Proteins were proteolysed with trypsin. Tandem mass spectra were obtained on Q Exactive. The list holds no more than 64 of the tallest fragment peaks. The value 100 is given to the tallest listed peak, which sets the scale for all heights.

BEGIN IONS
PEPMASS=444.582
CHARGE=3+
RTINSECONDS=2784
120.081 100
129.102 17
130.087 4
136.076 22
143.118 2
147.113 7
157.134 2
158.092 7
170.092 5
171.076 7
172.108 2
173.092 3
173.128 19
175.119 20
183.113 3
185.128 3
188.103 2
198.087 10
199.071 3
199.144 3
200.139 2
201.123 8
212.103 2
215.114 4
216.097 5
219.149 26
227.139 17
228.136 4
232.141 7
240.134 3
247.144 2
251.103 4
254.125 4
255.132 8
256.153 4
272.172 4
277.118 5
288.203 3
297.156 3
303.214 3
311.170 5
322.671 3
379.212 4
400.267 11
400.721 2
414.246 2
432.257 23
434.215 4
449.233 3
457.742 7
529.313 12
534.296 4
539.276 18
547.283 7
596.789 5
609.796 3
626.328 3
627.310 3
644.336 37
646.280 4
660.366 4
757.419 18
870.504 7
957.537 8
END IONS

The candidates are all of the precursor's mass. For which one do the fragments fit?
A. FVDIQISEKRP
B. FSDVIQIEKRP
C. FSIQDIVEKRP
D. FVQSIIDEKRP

D, peptide FVQSIIDEKRP.

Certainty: confident
Fragment annotation:
mz,ion
120.081,Imm-F
173.128,internal-SI-28
183.113,internal-SI-18
188.103,internal-QS-28
198.087,internal-QS-18
200.139,internal-VQ-28
201.123,internal-SI
216.097,internal-QS
219.149,a2
228.136,internal-VQ
247.144,b2
256.153,y4-18(2+)
272.172,y2
322.671,y5(2+)
379.212,y6(2+)
400.267,y3
414.246,internal-EKR
529.313,y4
534.296,y9-18(2+)
626.328,y5-18
627.310,y5-17
644.336,y5
757.419,y6
870.504,y7
957.537,y8